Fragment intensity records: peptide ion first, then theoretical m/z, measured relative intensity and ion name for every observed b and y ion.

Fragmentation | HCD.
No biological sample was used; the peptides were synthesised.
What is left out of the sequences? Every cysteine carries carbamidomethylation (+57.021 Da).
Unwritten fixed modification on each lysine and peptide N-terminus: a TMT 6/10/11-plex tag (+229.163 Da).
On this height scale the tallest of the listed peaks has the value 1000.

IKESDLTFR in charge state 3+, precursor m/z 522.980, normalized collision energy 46
175.119;530 [y1]
322.187;80 [y2]
343.254;120 [b1]
350.760;50 [b2(2+)]
415.281;70 [b3(2+)]
423.235;60 [y3]
458.797;60 [b4(2+)]
516.310;1000 [b5(2+)]
536.319;460 [y4]
572.853;50 [b6(2+)]
612.843;30 [y8(2+)]
623.376;20 [b7(2+)]
651.346;40 [y5]
696.911;20 [b8(2+)]
738.378;120 [y6]
867.421;50 [y7]
1031.614;30 [b5]

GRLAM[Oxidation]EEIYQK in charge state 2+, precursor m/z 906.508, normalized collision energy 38
287.192;80 [b1]
376.276;1000 [y1]
443.293;390 [b2]
504.334;530 [y2]
516.771;50 [b7(2+)]
556.377;70 [b3]
573.313;30 [b8(2+)]
627.414;110 [b4]
667.398;580 [y3]
774.449;50 [b5]
780.482;290 [y4]
903.492;40 [b6]
909.524;220 [y5]
1032.535;40 [b7]
1038.567;150 [y6]
1436.740;40 [b10]

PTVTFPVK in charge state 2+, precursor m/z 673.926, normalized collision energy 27
376.276;570 [y1]
428.271;260 [b2]
475.344;50 [y2]
527.339;500 [b3]
572.397;1000 [y3]
628.387;450 [b4]
719.465;400 [y4]
775.455;560 [b5]
820.513;500 [y5]
919.581;130 [y6]
971.576;180 [b7]
1020.629;40 [y7]

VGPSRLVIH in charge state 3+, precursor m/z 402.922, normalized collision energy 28
156.077;680 [y1]
269.161;60 [y2]
329.239;30 [b1]
363.727;110 [b5(2+)]
368.229;20 [y3]
386.260;100 [b2]
411.253;10 [y7(2+)]
420.269;130 [b6(2+)]
439.764;40 [y8(2+)]
469.803;800 [b7(2+)]
481.313;20 [y4]
526.345;1000 [b8(2+)]
570.345;20 [b4]
724.446;10 [y6]
839.530;10 [b6]
878.521;40 [y8]
938.598;100 [b7]